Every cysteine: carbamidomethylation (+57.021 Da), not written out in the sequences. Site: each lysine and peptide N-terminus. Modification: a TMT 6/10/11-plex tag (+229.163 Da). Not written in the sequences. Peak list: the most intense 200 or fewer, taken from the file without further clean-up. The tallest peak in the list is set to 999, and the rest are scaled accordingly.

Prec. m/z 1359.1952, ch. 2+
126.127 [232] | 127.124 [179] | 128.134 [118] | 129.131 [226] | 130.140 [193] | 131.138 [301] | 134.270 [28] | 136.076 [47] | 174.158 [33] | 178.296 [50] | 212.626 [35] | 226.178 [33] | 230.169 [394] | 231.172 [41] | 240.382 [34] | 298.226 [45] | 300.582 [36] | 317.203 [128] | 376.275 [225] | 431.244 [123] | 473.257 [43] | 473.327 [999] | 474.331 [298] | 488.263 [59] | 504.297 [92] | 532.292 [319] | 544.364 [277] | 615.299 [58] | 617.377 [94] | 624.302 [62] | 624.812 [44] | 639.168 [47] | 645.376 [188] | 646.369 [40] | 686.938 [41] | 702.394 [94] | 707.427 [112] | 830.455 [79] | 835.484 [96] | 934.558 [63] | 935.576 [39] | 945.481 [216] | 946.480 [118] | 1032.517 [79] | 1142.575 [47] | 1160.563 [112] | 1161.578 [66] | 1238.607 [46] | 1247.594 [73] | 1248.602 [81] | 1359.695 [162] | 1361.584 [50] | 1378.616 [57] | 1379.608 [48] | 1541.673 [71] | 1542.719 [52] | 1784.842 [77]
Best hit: SNTIGQDSQSMYLEVQYAPK
Estimated confidence: 99%
Mods: only the fixed ones | Chemical formula: C113[13C]8H191N27[15N]2O39S | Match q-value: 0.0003 | Measured neutral mass: 2716.376 Da
Peak identities: 473.327 [y2], 230.169 [cleaved tag], 532.292 [b3], 131.138 [tag reporter], 474.331 [y2 isotope], 544.364 [y3], 126.127 [tag reporter], 129.131 [tag reporter], 376.275 [y1], 945.481 [b7], 130.140 [tag reporter], 645.376 [b4], 127.124 [tag reporter], 317.203 [b1], 431.244 [b2], 128.134 [tag reporter], 946.480 [b7 isotope], 1160.563 [b9], 707.427 [y4], 835.484 [y5], 617.377 [a4], 702.394 [b5], 504.297 [a3], 1248.602 [b10 isotope], 830.455 [b6], 1032.517 [b8], 1247.594 [b10], 934.558 [y6], 136.076 [imm Y], 231.172 [cleaved tag isotope]

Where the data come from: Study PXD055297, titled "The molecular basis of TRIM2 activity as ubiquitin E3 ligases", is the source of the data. The study's record names Homo sapiens and Mus musculus. Experimental condition: method: TMT isobaric labelling, high pH reversed-phase fractionation, nanoLC-MS/MS DDA; fraction: fraction 11. The peptides come from proteins digested with trypsin. Precursors were fragmented using HCD.